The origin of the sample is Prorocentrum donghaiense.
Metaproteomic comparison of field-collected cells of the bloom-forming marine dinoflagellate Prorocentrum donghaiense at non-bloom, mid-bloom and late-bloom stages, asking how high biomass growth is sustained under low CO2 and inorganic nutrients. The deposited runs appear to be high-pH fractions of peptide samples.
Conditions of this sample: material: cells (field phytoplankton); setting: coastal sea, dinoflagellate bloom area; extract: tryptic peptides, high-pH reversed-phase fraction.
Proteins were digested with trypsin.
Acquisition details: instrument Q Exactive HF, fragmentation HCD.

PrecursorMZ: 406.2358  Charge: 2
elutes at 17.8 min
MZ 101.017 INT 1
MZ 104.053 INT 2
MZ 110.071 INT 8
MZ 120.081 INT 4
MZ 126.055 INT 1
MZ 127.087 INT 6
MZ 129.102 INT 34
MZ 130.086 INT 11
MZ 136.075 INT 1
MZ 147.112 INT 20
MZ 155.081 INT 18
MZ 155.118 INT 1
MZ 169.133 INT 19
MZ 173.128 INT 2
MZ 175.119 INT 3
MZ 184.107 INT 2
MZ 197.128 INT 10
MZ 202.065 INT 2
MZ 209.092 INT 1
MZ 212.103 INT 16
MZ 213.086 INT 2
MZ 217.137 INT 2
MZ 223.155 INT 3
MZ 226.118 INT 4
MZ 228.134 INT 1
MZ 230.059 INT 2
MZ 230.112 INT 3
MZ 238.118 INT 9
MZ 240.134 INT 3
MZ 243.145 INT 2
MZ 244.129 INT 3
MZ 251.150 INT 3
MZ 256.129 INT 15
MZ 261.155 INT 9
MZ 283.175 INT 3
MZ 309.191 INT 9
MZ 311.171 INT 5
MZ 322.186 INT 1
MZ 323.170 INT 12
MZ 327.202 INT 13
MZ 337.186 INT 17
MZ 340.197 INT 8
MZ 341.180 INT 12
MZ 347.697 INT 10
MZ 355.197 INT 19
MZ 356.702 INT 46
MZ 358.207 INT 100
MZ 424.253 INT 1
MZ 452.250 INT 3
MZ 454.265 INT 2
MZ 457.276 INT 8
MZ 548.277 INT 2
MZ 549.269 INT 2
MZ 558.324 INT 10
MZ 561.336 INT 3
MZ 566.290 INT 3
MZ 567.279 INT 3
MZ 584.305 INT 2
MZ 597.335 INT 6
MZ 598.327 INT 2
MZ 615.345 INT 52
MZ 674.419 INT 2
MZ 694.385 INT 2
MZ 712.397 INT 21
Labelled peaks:
mz,ion
147.112,y_1 +K
261.155,y_2 +N
358.207,y_3 +P
457.276,y_4 +V
558.324,y_5 +T
615.345,y_6 +G
712.397,y_7 +P
356.702,y_7²⁺
197.128,b_2 +VP
355.197,b_4 +GT
454.265,b_5 +V
129.102,y_1-H2O
130.086,y_1-NH3
243.145,y_2-H2O
244.129,y_2-NH3
340.197,y_3-H2O
341.180,y_3-NH3
597.335,y_6-H2O
694.385,y_7-H2O
347.697,y_7-H2O²⁺
337.186,b_4-H2O
169.133,a_2
327.202,a_4
127.087,int PG-CO
155.081,int PG
184.107,int PN-CO
212.103,int PN
238.118,int PGT-H2O
256.129,int PGT
311.171,int VPN
452.250,int PGTVP
566.290,int PGTVPN
Putative IDs:
1) VPGTVPNK, probability 99%
Modifications: none
Cleavages seen: 7 of 7
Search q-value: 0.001
Source protein: Peridinin-chlorophyll a-binding protein (PCP, A0A2U8YM09)
Cleavage: one end was not made by the enzyme
Residues whose order the peaks leave open: none